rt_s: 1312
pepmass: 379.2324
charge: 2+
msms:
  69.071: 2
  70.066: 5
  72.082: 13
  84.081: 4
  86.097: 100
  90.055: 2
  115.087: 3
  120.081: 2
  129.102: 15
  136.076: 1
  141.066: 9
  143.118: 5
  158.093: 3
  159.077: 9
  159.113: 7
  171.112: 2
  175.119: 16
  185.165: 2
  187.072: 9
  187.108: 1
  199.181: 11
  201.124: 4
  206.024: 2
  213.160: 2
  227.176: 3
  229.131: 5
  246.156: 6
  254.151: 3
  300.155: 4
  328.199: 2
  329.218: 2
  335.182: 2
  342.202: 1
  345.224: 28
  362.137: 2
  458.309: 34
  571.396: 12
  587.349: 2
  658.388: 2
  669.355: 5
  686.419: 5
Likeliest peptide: ADILVAR (50%); else ADLLVAR (50%)
Fragment ions for the first candidate:
y1: 175.119
y2: 246.156
y3: 345.224
y4: 458.309
y5: 571.396
y6: 686.419
b2: 187.072
b3: 300.155
y1-NH3: 158.093
y2-NH3: 229.131
y3-NH3: 328.199
a2: 159.077
VA-CO internal: 143.118
VA internal: 171.112
LV-CO internal: 185.165
IL-CO internal: 199.181
LV internal: 213.160
IL internal: 227.176
DIL internal: 342.202
imm V: 72.082
imm L/I: 86.097

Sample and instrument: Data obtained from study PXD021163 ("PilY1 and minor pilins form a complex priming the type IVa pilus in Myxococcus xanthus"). Derived from Myxococcus xanthus DK 1622. Sample conditions: strain: DK1622 derivative. Peptides were generated by digestion with trypsin. Which instrument? Q Exactive.